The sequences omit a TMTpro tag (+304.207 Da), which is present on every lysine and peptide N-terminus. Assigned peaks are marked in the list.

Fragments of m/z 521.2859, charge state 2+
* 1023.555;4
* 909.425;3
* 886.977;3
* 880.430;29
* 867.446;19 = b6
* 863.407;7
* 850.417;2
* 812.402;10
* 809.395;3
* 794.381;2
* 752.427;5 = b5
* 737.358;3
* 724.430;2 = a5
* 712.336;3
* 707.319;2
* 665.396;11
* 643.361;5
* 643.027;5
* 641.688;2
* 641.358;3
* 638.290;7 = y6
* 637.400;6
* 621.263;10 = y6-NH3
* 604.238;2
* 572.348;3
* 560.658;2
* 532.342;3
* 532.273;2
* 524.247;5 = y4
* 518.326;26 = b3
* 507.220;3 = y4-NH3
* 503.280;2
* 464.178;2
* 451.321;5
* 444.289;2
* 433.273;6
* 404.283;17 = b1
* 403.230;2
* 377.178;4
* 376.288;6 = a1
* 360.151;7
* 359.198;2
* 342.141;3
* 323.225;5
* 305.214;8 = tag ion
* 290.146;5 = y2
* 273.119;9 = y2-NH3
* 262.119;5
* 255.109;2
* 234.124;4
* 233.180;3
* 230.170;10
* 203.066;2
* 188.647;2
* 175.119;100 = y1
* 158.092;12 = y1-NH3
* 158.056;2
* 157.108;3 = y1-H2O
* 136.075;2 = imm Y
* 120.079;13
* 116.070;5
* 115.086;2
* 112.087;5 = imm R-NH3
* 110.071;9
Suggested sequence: VGGYADR (fair)

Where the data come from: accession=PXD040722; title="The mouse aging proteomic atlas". The analysed material came from Mus musculus. Experimental condition: strain: C57BL/6J; genotype: wild type; mixed in run: ages 6, 15, 24 and 30 months. Digestion of the proteins employed trypsin. Instrument used: Orbitrap Fusion Lumos.